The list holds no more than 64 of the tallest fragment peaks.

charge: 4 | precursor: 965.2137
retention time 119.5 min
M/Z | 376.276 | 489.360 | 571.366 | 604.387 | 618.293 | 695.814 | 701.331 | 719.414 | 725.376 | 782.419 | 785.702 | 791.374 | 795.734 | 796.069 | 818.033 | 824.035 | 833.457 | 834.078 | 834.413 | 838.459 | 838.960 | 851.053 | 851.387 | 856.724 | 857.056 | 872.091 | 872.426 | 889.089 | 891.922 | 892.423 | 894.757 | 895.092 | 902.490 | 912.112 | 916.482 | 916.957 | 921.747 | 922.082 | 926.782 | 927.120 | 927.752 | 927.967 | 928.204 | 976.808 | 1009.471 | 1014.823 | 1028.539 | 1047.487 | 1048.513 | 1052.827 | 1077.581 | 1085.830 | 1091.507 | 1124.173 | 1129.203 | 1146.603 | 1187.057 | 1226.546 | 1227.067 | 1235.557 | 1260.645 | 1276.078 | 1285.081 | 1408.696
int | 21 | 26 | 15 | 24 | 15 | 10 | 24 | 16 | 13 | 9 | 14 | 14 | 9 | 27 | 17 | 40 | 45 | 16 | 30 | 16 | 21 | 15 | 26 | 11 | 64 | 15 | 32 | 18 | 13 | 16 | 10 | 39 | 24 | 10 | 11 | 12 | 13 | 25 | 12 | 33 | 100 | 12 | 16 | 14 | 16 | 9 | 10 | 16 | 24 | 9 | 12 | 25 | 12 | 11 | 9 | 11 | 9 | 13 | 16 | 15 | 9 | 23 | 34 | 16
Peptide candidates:
1) [TMT6plex]-LIDSVYEERDIIQHNTNDDNS[Phospho]LMNDDIK[TMT6plex]: 0.85
2) none of these: 0.15
PTMs: a TMT 6/10/11-plex tag on the N-terminus, phosphorylation on S21 and a TMT 6/10/11-plex tag on K28
Calculated monoisotopic mass: 3856.8232 Da
Precursor error: +0.6 ppm
From protein: Vacuolar fusion protein MON1, putative (PF3D7_1352800, Q8IDH2)
Residues: 31-58
Precursor neutral mass: 3856.826 Da
Residues whose order the peaks leave open: L1-D3, S4-D10, H14-D18, L22-M23
Assigned peaks: y1 = 376.276, y2 = 489.360, b3 = 571.366, y3 = 604.387, y4 = 719.414, b10²⁺ = 725.376, b18³⁺ = 795.734, y5 = 833.457, b19³⁺ = 834.078, b19³⁺+i = 834.413, b12²⁺ = 838.459, b12²⁺+i = 838.960, b20³⁺ = 872.091, b20³⁺+i = 872.426, b13²⁺ = 902.490, b21³⁺ = 927.752, y7 = 1077.581, y8-H3PO4 = 1146.603, y9-H3PO4 = 1260.645

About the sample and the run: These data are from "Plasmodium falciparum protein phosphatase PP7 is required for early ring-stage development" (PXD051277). Taxonomy: Plasmodium falciparum 3D7. The sample: strain: 3D7 DiCre PP7-HA:loxP; material: schizonts (saponin-lysed parasite pellet); medium: RPMI 1640 with Albumax II in human erythrocytes; extract: SMOAC phosphopeptide enrichment, basic reversed-phase fractionation; tmt channels: vehicle (DMSO) vs rapamycin-induced PP7 disruption, 5 each; fraction: fraction 4. Digestion was done with trypsin. Which instrument and fragmentation? Orbitrap Eclipse and CID.